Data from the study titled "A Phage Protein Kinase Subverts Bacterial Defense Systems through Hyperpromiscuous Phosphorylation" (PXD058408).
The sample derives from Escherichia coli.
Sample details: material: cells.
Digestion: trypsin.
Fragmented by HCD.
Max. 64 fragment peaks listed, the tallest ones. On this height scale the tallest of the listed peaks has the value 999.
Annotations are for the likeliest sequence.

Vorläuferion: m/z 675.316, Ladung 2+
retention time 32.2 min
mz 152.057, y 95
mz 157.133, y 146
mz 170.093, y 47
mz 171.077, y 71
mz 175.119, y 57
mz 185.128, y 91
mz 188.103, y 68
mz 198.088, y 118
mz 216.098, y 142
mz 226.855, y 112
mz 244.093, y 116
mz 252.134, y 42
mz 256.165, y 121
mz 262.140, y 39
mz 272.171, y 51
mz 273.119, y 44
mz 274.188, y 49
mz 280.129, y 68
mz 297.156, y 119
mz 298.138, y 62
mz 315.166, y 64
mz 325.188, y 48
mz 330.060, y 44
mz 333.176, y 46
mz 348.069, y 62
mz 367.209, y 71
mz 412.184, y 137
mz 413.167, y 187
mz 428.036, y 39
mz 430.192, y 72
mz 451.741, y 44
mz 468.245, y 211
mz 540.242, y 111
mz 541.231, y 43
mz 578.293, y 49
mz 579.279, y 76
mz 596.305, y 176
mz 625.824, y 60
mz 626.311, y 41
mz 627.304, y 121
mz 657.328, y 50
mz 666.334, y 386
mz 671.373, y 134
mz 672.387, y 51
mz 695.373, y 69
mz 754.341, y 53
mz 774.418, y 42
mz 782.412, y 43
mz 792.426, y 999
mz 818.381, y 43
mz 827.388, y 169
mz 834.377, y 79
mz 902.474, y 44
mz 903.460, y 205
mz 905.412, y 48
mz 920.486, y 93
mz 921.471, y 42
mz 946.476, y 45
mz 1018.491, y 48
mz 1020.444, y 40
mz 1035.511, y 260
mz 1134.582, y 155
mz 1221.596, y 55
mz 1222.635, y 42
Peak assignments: y2 +DK = 262.14, y3 +A = 333.18, y6 +PQL = 671.37, y8 +M[+15.9949]Q = 946.48, b3 +TGN = 273.12, y3-H2O = 315.17, y7-NH3 = 782.41
Leading candidate: TGNMM[+15.9949]QPQLADK (85%)
Modifications: oxidation on M5
Theoretical neutral mass: 1348.6115 Da
Bonds covered: 5 of 11
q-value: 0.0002
Protein: Valine--tRNA ligase (valS, Q8XCB3)
Organism: Escherichia coli
Observed mass: 1348.617 Da
Probably co-isolated: QSVDQPVQTGYK (2+, m/z 675.34): b2 = 216.10, b4 = 430.19, y4 = 468.25, y5 = 596.31, y6 = 695.37, y7 = 792.43, y8 = 920.49, y9 = 1035.51, y10 = 1134.58